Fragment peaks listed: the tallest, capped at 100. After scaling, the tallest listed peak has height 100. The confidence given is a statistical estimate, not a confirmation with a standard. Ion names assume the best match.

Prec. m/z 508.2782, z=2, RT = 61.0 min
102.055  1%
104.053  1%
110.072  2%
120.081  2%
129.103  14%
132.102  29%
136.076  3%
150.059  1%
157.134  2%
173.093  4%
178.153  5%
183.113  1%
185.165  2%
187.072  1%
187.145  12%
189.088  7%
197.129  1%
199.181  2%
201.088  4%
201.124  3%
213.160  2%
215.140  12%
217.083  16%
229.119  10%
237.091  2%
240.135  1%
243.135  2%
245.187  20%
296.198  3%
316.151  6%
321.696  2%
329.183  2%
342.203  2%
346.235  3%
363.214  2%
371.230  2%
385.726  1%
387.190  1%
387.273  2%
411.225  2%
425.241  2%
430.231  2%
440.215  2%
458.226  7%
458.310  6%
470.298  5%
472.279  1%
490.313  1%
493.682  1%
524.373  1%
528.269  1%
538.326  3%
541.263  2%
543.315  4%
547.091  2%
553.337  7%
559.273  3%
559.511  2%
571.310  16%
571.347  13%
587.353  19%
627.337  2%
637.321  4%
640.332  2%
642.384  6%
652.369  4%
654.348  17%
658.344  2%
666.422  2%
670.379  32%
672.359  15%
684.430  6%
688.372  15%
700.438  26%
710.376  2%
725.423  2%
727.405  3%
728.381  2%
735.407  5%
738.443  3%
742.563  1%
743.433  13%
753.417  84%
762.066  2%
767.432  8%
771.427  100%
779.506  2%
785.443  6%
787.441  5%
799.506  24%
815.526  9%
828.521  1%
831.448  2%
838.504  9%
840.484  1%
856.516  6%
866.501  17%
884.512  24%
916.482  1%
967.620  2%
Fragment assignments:
ion	m/z
y_1	150.059
y_6	688.372
y_7	787.441
y_8	916.482
b_2	229.119
b_4	425.241
b_8	866.501
a_2	201.124
a_8	838.504
imm. E	102.055
imm. M	104.053
Candidate: VEVPELAKM
ID confidence: 70%
Also possible: -

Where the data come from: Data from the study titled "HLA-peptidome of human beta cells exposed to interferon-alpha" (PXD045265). Sample source (organism): Homo sapiens. Immunopeptidomics of the human ECN90 beta-cell line, resting or exposed to interferon-alpha, to see how the cytokine changes the HLA class I peptide repertoire. Only interferon-alpha-treated runs are present in this subset, with biological replicates split into odd and even HPLC fractions. Proteolytic digestion was not part of the sample preparation. Data were collected on Q Exactive HF.